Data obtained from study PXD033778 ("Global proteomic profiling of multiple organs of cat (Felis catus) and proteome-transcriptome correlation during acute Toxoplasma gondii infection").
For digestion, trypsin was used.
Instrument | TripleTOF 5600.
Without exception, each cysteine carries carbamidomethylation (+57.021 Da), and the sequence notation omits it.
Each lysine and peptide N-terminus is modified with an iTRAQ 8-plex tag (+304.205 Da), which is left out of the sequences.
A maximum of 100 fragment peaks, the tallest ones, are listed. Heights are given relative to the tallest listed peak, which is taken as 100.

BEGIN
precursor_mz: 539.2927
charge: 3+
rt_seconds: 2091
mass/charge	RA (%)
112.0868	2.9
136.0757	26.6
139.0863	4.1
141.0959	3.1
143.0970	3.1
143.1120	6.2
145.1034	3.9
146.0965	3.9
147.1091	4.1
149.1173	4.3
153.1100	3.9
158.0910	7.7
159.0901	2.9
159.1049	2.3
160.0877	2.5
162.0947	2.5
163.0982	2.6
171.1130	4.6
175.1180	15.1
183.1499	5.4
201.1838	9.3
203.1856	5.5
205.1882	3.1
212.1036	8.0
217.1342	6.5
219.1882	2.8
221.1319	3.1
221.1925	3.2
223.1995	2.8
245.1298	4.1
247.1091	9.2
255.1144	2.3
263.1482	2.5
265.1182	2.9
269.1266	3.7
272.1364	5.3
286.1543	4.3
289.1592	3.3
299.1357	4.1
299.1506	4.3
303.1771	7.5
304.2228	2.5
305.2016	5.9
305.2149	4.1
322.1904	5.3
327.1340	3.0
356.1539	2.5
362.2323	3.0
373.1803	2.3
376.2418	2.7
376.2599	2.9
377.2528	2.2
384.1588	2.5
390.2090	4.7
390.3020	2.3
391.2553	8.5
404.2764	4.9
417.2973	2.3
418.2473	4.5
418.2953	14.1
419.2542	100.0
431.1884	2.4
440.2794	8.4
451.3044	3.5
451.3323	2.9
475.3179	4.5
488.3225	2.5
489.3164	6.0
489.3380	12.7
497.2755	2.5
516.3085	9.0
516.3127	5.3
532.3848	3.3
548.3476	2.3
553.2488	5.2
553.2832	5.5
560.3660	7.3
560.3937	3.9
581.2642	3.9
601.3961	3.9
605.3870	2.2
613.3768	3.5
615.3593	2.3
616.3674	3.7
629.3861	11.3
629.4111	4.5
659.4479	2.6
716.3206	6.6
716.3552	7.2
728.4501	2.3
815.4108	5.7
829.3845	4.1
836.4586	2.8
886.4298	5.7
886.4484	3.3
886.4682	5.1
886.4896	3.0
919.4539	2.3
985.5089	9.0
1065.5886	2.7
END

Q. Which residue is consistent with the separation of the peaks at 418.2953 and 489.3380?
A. Difference 71.0427, in line with alanine (A) (residue mass 71.0371).

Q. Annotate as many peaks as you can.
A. {"y1": 175.12, "y2": 303.18, "y4": 581.26, "y6": 829.38, "b1": 418.30, "b2": 489.34, "b3": 560.37, "b4": 659.45, "y1-NH3": 158.09, "y2-NH3": 286.15, "a1": 390.30, "a3": 532.38, "immonium R-NH3": 112.09, "immonium Y": 136.08}

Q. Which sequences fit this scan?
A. IAAVQFTYDQR
Estimated confidence: almost certain, 99%
Runners-up: none close

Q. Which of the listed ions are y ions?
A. y1, y2, y4 and y6.

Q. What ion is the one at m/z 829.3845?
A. m/z 829.3845 is assigned as y6, that is, the last 6 residues (FTYDQR), charge 1+.